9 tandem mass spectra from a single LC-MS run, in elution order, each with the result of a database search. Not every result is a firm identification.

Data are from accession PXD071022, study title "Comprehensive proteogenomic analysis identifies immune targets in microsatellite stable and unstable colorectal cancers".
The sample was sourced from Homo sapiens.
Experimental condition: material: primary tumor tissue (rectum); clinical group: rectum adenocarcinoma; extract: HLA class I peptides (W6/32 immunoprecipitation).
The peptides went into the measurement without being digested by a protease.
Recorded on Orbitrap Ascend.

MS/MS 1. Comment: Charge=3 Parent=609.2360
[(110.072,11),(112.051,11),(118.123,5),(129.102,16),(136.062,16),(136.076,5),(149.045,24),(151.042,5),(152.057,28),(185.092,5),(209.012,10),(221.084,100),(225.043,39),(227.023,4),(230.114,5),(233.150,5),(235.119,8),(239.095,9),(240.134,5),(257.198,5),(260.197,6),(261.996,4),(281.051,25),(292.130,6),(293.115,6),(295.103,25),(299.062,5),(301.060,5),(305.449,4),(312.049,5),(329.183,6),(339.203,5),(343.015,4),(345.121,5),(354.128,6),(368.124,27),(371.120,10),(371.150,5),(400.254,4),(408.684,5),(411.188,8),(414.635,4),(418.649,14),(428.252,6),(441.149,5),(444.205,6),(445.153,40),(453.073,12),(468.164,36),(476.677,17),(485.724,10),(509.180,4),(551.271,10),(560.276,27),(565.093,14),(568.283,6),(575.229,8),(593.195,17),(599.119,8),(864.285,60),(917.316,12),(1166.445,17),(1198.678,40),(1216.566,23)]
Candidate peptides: unassigned
Precursor neutral mass: 1824.686 Da

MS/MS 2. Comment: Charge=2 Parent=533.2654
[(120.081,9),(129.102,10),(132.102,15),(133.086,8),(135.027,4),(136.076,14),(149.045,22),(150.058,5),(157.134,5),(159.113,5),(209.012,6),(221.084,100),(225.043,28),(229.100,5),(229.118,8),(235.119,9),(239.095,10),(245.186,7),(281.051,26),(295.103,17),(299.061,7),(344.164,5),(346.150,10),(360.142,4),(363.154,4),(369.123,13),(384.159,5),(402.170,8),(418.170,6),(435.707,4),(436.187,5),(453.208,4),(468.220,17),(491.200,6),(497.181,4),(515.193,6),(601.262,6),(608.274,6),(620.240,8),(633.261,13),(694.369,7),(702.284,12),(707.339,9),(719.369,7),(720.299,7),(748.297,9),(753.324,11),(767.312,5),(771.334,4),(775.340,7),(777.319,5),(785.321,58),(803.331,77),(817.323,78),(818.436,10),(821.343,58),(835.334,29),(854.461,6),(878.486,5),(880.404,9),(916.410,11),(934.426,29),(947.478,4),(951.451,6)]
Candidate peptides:
1) HPEGPDSTIL	0.95
Species: Homo sapiens
Precursor neutral mass: 1064.516 Da
Peak annotations:
132.102  y1 +L
245.186  y2 +I
235.119  b2 +HP
633.261  b6
720.299  b7 +S
821.343  b8 +T
934.426  b9 +I
346.150  b3-H2O
702.284  b7-H2O
803.331  b8-H2O
402.170  b8-H2O++
916.410  b9-H2O

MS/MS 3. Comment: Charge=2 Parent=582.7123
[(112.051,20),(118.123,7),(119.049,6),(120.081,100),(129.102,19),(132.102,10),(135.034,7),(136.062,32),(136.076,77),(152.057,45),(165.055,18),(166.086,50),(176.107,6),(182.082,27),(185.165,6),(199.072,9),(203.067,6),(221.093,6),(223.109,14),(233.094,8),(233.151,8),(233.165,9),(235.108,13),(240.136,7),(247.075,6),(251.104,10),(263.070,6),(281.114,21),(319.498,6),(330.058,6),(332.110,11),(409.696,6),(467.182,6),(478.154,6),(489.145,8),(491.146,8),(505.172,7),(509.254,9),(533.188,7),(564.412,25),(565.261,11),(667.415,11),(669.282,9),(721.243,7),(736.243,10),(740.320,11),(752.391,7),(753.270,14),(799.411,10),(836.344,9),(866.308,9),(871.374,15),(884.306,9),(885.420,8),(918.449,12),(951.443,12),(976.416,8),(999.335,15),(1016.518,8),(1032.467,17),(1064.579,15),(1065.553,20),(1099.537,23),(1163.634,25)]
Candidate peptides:
1) YSDESGNMDF	0.85
Species: Homo sapiens
Precursor neutral mass: 1163.410 Da
Peak annotations:
166.086  y1 +F
281.114  y2 +D
251.104  b2 +YS
753.270  b7
884.306  b8 +M
999.335  b9 +D
233.094  b2-H2O
736.243  b7-NH3
866.308  b8-H2O
223.109  a2
332.110  int. SDE
120.081  immonium F
136.076  immonium Y

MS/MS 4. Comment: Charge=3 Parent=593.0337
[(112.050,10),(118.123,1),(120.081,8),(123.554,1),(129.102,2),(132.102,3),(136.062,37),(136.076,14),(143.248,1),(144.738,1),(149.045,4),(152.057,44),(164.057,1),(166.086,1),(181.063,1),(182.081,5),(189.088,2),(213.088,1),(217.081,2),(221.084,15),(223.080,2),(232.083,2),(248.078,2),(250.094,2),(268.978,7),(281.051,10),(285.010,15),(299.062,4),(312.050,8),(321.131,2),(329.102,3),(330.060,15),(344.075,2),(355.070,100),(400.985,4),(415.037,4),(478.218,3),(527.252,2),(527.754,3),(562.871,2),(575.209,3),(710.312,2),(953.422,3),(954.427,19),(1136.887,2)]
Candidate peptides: unidentified
Precursor neutral mass: 1776.079 Da

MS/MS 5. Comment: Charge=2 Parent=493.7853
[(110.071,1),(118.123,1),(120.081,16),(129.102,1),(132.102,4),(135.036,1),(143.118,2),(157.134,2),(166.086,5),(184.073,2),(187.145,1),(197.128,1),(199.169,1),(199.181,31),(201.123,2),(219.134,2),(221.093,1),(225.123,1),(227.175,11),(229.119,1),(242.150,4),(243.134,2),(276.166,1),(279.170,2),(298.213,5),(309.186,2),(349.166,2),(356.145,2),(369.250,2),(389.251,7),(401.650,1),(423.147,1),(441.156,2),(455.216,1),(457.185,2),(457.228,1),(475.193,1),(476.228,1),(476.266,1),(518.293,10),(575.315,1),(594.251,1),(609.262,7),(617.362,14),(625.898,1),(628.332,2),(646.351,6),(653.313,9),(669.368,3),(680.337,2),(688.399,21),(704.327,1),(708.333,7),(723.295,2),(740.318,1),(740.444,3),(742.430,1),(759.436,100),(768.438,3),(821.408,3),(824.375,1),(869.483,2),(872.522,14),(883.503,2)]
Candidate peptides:
1) NLINNAKTV	0.85
Species: Streptococcus sp.
Precursor neutral mass: 985.556 Da
Peak annotations:
219.134  y2 +TV
646.351  y6
759.436  y7 +I
872.522  y8 +L
768.438  b7
869.483  b8 +T
201.123  y2-H2O
740.444  a7
Another precursor seems to contribute: ILAAVETRL/2 at m/z 493.31, with y1 132.102, b2 227.175, b3 298.213, b4 369.250, y3 389.251, y4 518.293, y5 617.362, y6 688.399

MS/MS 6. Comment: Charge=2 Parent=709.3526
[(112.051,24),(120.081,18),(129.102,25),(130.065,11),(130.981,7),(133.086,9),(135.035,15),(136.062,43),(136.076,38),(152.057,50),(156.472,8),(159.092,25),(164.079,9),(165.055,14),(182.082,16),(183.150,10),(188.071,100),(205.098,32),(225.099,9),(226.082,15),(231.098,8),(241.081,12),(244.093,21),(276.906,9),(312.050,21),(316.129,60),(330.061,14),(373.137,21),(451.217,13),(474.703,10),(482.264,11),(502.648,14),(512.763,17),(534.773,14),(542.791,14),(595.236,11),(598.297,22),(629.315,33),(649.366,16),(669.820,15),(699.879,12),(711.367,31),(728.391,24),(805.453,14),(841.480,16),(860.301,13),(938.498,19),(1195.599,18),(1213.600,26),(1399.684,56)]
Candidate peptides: unidentified
Precursor neutral mass: 1416.691 Da

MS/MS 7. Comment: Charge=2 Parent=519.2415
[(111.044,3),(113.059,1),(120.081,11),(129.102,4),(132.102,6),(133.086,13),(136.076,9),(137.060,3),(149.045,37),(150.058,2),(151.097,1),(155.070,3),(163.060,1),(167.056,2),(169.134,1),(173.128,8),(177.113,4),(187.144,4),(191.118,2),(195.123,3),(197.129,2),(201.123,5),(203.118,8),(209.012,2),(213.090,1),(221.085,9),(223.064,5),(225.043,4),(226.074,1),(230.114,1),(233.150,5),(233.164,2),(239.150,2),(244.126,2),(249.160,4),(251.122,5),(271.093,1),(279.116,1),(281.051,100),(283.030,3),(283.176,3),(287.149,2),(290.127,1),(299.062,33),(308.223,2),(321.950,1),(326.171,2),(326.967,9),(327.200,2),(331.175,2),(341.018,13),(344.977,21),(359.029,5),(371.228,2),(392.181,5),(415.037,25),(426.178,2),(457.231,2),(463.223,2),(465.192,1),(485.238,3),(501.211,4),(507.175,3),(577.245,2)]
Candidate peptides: no peptide assigned
Precursor neutral mass: 1036.468 Da

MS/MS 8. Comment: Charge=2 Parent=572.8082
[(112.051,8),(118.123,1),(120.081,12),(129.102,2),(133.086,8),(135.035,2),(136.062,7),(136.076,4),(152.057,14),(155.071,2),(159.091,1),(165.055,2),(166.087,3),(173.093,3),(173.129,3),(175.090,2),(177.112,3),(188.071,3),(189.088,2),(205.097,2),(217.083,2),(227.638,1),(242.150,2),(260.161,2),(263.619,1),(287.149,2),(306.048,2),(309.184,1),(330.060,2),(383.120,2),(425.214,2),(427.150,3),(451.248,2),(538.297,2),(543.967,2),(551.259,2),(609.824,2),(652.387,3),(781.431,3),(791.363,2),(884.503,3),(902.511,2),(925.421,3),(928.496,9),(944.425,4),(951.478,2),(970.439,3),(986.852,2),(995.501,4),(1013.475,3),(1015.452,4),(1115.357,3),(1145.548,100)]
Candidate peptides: no reliable match
Precursor neutral mass: 1143.602 Da

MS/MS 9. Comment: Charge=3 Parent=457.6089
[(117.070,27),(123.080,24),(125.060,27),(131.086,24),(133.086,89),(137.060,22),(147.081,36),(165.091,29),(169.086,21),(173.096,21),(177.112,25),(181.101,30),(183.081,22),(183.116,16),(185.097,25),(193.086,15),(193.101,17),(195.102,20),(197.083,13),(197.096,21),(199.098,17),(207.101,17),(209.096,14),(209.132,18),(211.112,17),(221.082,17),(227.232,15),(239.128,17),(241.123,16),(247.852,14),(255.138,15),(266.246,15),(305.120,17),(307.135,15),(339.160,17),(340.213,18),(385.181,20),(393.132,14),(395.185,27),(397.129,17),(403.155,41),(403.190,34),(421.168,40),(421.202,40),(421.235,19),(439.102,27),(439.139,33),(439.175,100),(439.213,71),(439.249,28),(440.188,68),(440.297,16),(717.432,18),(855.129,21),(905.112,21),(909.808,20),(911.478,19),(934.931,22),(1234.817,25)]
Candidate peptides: not identified
Precursor neutral mass: 1369.805 Da